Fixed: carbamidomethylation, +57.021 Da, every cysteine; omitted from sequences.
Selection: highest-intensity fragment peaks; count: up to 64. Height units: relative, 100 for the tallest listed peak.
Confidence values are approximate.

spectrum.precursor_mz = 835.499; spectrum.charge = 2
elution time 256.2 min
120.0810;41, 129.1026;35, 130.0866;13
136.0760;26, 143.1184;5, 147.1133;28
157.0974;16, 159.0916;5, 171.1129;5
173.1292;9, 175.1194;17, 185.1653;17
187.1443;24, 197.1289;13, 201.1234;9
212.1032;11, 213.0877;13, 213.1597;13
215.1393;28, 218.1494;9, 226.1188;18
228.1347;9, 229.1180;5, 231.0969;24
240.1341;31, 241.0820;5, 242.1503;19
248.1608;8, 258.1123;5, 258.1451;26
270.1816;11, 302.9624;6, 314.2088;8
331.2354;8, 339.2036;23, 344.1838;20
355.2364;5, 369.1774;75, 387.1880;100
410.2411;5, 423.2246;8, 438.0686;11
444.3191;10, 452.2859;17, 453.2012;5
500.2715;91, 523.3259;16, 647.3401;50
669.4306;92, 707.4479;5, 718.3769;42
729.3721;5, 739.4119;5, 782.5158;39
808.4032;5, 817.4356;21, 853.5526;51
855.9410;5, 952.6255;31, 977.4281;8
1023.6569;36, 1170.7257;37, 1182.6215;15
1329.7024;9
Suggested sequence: (carb)-ITELFAVALPQLLAK
Posterior probability: 99%
Calculated mass: 1668.9814 Da; Explained intensity: 77%; Bonds covered: 13 of 14; Order not fixed by the main ion series: P10-Q11
Peak assignments: 120.0810 F immonium, 129.1026 a1, 130.0866 y1-NH3, 143.1184 internal AV-CO, 147.1133 y1, 157.0974 b1, 171.1129 internal AV, 201.1234 y2-NH3, 213.0877 internal TE-H2O, 218.1494 y2, 226.1188 internal PQ, 231.0969 internal TE, 240.1341 b2-H2O, 242.1503 internal QL, 258.1451 b2, 314.2088 y3-NH3, 331.2354 y3, 339.2036 internal LPQ, 344.1838 internal TEL, 355.2364 internal QLL, 369.1774 b3-H2O, 387.1880 b3, 410.2411 internal ALPQ, 444.3191 y4, 452.2859 internal LPQL, 500.2715 b4, 523.3259 internal PQLLA, 647.3401 b5, 669.4306 y6, 718.3769 b6, 782.5158 y7, 853.5526 y8, 952.6255 y9, 1023.6569 y10, 1170.7257 y11

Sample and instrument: The sample is from Homo sapiens. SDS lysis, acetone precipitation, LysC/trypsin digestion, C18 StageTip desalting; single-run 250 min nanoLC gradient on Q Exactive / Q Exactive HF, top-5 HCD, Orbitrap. Proteolysis: trypsin. The peptide ions were fragmented by HCD.